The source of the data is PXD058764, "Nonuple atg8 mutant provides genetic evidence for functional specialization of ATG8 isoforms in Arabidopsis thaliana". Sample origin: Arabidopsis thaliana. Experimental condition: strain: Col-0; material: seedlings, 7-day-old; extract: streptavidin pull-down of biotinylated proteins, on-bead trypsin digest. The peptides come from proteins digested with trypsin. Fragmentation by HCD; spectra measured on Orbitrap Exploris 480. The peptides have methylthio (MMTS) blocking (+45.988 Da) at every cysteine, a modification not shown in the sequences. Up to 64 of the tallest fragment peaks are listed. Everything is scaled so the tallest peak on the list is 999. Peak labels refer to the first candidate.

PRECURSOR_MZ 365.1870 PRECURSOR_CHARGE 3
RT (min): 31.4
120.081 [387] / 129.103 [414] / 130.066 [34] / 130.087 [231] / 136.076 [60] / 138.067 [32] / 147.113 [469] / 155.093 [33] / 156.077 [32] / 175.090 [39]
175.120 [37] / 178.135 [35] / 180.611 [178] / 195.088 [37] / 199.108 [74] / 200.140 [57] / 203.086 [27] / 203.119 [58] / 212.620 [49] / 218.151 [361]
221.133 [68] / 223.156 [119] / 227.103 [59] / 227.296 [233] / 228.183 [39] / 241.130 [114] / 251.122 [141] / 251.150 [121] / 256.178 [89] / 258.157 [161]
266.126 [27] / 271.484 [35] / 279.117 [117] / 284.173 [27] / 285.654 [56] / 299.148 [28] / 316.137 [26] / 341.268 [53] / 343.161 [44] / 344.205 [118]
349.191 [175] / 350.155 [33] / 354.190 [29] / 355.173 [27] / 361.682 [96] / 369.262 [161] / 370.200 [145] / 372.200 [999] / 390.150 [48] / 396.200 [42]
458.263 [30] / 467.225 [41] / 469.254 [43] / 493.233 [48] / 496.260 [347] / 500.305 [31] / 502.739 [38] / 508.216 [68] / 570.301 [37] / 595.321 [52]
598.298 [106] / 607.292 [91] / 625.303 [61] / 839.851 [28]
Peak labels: 120.081 immonium F, 129.103 y1-H2O, 130.087 y1-NH3, 147.113 y1, 175.090 internal MA-CO, 199.108 internal PE-CO, 200.140 y2-H2O, 203.086 internal MA, 218.151 y2, 227.103 internal PE, 241.130 b2-NH3, 251.122 internal FM-CO, 258.157 b2, 279.117 internal FM, 344.205 a3, 349.191 y3, 350.155 internal FMA, 354.190 b3-H2O, 355.173 b3-NH3, 361.682 y6^2+, 372.200 b3, 469.254 b4, 496.260 y4, 570.301 a5, 598.298 b5, 607.292 y5-H2O, 625.303 y5
Best match: TRNPEFMAK
Confidence in the match: firm
Theoretical neutral mass: 1092.5386 Da
Precursor error: +0.5 ppm
Matched intensity: 68%
Cleavages seen: 7 of 8
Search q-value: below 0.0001
Neutral mass: 1092.539 Da
Order taken from the database: T1-R2